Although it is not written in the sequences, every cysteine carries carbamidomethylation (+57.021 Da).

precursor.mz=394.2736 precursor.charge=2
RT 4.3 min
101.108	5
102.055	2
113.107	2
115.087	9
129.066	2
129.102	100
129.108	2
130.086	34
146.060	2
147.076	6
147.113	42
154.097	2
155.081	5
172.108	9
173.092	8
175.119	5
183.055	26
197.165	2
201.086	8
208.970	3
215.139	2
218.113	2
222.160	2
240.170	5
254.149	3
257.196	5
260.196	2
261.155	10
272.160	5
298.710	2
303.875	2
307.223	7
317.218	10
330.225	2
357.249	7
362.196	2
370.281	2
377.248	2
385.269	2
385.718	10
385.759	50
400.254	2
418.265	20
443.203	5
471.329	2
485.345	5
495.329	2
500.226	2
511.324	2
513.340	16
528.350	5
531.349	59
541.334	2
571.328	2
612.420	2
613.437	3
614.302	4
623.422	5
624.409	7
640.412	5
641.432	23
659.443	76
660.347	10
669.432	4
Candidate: KKLTGIK
Est. probability: 99%
Formula: C36H70N10O9; Monoisotopic mass: 786.5327 Da; Mass error: -0.1 ppm; Matched intensity: 73%; Bond coverage: 6 of 6; From protein: Cofilin-1 (CFL1, P23528); Protein positions: 126-132; Neutral mass: 786.533 Da; Stretches of unproven order: none
Annotated peaks:
101.108,a1
129.102,y1-H2O
130.086,y1-NH3
147.113,y1
215.139,internal LT
240.170,b2-NH3
254.149,internal LTG-H2O
257.196,b2
260.196,y2
272.160,internal LTG
317.218,y3
330.225,y6++
370.281,b3
385.269,p-H2O++
385.759,p-NH3++
400.254,y4-H2O
418.265,y4
471.329,b4
511.324,b5-NH3
513.340,y5-H2O
528.350,b5
531.349,y5
613.437,a6
623.422,b6-H2O
624.409,b6-NH3
641.432,b6
659.443,y6

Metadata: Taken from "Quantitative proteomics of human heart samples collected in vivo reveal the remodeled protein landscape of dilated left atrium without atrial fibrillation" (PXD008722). Taxon: Homo sapiens. Recorded for this sample: material: right atrium biopsy; clinical group: mitral valve regurgitation; fraction: 9. The digest was prepared with trypsin. Instrument: Q Exactive (fragmentation by HCD).